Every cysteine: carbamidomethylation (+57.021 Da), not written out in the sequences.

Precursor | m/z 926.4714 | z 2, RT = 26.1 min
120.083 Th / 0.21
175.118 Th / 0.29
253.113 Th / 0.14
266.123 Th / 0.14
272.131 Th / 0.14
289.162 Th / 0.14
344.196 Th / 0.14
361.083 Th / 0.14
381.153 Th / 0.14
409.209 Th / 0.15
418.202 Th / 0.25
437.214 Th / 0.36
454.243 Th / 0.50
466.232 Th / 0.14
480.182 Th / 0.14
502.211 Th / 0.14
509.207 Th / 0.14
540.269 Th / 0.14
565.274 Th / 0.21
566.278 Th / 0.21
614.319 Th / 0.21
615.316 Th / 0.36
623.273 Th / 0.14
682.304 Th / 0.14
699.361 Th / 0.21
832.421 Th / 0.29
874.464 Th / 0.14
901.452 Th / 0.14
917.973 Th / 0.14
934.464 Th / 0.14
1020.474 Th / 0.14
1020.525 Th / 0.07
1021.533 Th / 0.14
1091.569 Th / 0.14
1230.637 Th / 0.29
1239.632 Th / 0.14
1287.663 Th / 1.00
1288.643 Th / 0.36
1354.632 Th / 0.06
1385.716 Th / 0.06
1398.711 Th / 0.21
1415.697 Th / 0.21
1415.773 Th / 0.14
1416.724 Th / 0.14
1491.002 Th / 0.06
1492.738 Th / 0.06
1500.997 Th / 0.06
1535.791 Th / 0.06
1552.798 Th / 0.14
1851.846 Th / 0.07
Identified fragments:
* 175.118 = y1+ +R
* 289.162 = y2+ +N
* 418.202 = y3+ +E
* 614.319 = y5+ +PV
* 1230.637 = y11+
* 1287.663 = y12+ +G
* 1552.798 = y14+ +HQ
* 437.214 = b4+
* 565.274 = b5+ +Q
* 832.421 = b8+ +GPL
* 1020.525 = b10+ +ST
* 1091.569 = b11+ +A
* 272.131 = y2-NH3+
* 1398.711 = y13-NH3+
* 699.361 = y13-H2O++
* 901.452 = b9-H2O+
* 1416.724 = b14-H2O+
* 917.973 = prec-NH3++
* 266.123 = int(HQ)
* 344.196 = int(FPV)
* 381.153 = int(DHQ)
* 120.083 = Imm-F
Putative peptide: IADHQGPLSTAFPVENR, 99%
Modified residues: none | Formula: C81H126N24O26 | Monoisotopic mass: 1850.9275 Da | Error: +0.4 ppm | Bonds covered: 11 of 16 | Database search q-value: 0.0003 | Taxon: Cicer arietinum | Precursor neutral mass: 1850.928 Da | Residues whose order the peaks leave open: I1-D3, P7-L8, S9-T10, P13-V14

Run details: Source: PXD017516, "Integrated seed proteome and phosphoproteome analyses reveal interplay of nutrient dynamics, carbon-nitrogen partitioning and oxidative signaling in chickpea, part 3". In terms of species, the sample is from Cicer arietinum. Protein digestion was performed with trypsin. The experiment used TripleTOF 6600 as its mass spectrometer.